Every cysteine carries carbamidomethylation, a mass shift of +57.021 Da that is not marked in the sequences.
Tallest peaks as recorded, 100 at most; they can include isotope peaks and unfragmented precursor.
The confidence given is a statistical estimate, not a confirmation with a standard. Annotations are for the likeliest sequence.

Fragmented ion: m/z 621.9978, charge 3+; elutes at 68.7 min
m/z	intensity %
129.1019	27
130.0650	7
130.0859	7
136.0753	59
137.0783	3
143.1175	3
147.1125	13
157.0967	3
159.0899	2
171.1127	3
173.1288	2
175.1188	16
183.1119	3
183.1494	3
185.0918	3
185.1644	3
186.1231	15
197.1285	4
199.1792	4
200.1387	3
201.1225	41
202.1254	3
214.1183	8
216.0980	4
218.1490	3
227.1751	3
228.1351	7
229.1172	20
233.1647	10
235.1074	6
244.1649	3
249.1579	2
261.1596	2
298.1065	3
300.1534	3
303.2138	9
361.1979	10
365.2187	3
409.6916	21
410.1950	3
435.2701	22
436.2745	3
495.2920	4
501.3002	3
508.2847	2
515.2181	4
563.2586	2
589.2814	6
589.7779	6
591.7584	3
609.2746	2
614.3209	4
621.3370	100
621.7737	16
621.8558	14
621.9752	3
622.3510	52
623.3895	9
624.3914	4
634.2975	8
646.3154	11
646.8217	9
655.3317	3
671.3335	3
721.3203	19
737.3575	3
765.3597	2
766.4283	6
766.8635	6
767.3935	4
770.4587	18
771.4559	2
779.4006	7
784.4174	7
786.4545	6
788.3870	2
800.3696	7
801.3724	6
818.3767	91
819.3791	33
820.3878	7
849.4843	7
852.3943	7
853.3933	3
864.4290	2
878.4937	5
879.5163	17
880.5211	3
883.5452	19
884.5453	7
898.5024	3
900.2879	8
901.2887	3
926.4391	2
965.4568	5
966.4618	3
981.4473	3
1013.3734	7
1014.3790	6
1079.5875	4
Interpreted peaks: 175.1188: y1; 361.1979: y2; 634.2975: y5; 721.3203: y6; 818.3767: y7; 409.6916: y7(2+); 981.4473: y8; 261.1596: b2; 770.4587: b7; 883.5452: b8; 800.3696: y7-18; 186.1231: b3-18(2+); 233.1647: a2; 143.1175: internal LG-28; 157.0967: internal PS-28; 171.1127: internal LG; 185.0918: internal PS; 200.1387: internal NL-28; 228.1351: internal NL; 495.2920: internal PLGNL; 136.0753: Imm-Y; 159.0899: Imm-W; 137.0783: Imm-Y M+1; 410.1950: y7(2+) M+1; 771.4559: b7 M+1; 801.3724: y7-18 M+1; 819.3791: y7 M+1; 820.3878: y7 M+2; 884.5453: b8 M+1
ID: FLKPLGNLYPSGSEWR
Reliability: very high
Elemental formula: C88H130N22O23
Calculated monoisotopic mass: 1862.9679 Da
Matched intensity: 40%
Bond coverage: 8 of 15
Neutral mass: 1862.972 Da
Order taken from the database: F1-L2, K3-N7, G12-E14

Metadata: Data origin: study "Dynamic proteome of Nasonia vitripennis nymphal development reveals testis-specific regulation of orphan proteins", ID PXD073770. Taxonomy: Nasonia vitripennis. Digestion protease: trypsin. Instrument used: Q Exactive HF.